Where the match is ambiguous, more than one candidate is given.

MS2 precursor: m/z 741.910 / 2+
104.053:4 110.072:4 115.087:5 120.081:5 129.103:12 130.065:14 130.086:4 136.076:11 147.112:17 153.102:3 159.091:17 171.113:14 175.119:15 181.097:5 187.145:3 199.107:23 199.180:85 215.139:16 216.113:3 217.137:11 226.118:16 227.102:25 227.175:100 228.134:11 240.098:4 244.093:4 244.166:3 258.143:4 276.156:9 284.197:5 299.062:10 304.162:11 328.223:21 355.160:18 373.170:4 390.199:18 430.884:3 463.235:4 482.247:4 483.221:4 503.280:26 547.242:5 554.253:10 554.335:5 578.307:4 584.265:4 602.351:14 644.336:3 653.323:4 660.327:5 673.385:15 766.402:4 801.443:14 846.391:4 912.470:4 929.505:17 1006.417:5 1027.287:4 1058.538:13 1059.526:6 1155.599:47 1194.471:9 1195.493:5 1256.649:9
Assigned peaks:
  147.112 y1
  276.156 y2
  390.199 y3
  503.280 y4
  602.351 y5
  673.385 y6
  801.443 y7
  929.505 y8
  1058.538 y9
  1155.599 y10
  578.307 y10++
  1256.649 y11
  227.175 b2
  328.223 b3
  129.103 y1-H2O
  130.086 y1-NH3
  258.143 y2-H2O
  373.170 y3-NH3
  912.470 y8-NH3
  199.180 a2
  171.113 internal-AV
  181.097 internal-TP-H2O
  187.145 internal-LT-CO
  199.107 internal-TP
  215.139 internal-LT
  227.102 internal-PE
  228.134 internal-LN
  244.093 internal-NE
  284.197 internal-AVL
  355.160 internal-PEQ
  483.221 internal-PEQQ
  554.253 internal-PEQQA
  653.323 internal-PEQQAV
Hits:
1) LLTPEQQAVLNEK	very strong, 99%
Mods: none; Molecular formula: C65H111N17O22; Calculated mass: 1481.8090 Da; Matched intensity: 74%; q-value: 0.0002; Protein match: Periplasmic protein CpxP (cpxP, P0AE85); Residues: 123-135; Taxon: Escherichia coli; Measured neutral mass: 1481.805 Da

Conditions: Derived from Escherichia coli. Conditions of this sample: run type: fraction series; material: cells; pool: peptides of all growth temperatures (37°C and 42°C); extract: high pH reversed-phase peptide fraction. Digested with trypsin. Acquisition was done on Q Exactive.